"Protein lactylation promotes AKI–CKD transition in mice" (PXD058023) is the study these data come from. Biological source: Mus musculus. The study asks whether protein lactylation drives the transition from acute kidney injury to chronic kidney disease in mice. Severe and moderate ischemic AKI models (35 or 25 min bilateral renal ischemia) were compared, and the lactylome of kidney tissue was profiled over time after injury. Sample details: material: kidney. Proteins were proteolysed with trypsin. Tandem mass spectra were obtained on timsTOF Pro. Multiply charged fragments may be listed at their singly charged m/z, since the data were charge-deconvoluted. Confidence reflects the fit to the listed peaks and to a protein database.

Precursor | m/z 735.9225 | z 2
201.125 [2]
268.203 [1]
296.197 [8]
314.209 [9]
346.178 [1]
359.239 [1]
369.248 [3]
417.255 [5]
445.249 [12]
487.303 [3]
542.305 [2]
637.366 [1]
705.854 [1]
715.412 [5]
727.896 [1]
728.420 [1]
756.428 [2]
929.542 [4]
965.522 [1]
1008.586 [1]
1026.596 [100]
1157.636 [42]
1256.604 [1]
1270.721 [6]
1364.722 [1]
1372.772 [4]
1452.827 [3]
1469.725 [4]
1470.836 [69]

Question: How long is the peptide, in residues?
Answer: It has 12 residues.

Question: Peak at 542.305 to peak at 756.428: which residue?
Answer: The gap equals 214.123 and corresponds to lysine (K) with hydroxyisobutyrylation, which has a residue mass of 214.132.

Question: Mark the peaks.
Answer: [(201.125, "b2"), (296.197, "b3-H2O"), (314.209, "b3"), (346.178, "internal TIM"), (359.239, "y3"), (417.255, "a4"), (445.249, "b4"), (487.303, "y4"), (542.305, "b5"), (715.412, "y6"), (756.428, "b6"), (929.542, "y7"), (1008.586, "y8-H2O"), (1026.596, "y8"), (1157.636, "y9"), (1270.721, "y10"), (1470.836, "prec")]

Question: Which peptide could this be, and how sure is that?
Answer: VTIMPK(+86.04)DIQLAR
How sure: 0.90

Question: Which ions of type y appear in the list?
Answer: y3, y4, y6, y7, y8, y9 and y10.

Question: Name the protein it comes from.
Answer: Histone H3.3 (H3-3a, P84244), residues 118 to 129; it is shared, with other genes numbering 8.